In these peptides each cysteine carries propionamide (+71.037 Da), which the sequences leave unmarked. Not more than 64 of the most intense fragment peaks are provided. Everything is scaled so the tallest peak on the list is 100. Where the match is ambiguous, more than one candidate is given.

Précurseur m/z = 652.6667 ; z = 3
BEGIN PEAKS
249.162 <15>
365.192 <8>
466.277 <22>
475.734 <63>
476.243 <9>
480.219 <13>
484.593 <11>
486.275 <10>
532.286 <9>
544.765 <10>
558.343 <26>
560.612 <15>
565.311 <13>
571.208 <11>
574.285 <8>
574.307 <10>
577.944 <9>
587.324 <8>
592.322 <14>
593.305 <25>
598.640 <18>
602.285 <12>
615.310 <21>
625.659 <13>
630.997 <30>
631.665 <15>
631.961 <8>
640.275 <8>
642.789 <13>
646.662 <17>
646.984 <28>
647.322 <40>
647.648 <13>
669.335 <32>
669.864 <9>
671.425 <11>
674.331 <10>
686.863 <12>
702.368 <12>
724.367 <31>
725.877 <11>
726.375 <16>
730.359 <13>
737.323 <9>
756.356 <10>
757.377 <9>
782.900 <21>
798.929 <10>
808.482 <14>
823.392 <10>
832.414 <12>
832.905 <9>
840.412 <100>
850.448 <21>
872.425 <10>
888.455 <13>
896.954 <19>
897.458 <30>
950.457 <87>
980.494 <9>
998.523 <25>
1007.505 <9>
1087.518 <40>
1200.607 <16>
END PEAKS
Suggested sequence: YLDNIHLHPEEEKYR 99%
Calculated mass: 1954.9537 Da
Precursor mass error: +12.5 ppm
Matched intensity: 54%
Bond coverage: 10 of 14
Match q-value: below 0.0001
Taxon: Homo sapiens
Measured neutral mass: 1954.978 Da
Residues the ladder does not order: P9-E10, K13-R15
Matched peaks:
  466.28 y3
  724.37 y5
  950.46 y7
  475.73 y7++
  1087.52 y8
  1200.61 y9
  669.34 y10++
  725.88 y11++
  782.90 y12++
  840.41 y13++
  560.61 y13+++
  896.95 y14++
  602.29 b5-NH3
  249.16 a2
  646.66 p-H2O+++
  646.98 p-NH3+++
  365.19 int. NIH
  480.22 int. DNIH
  647.32 p-NH3+++ 13C
  726.38 y11++ 13C
  897.46 y14++ 13C

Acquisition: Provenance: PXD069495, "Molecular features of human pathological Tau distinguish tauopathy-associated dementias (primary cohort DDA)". Sample species: Homo sapiens. Proteolytic enzyme: trypsin. The mass spectrometer was timsTOF Pro.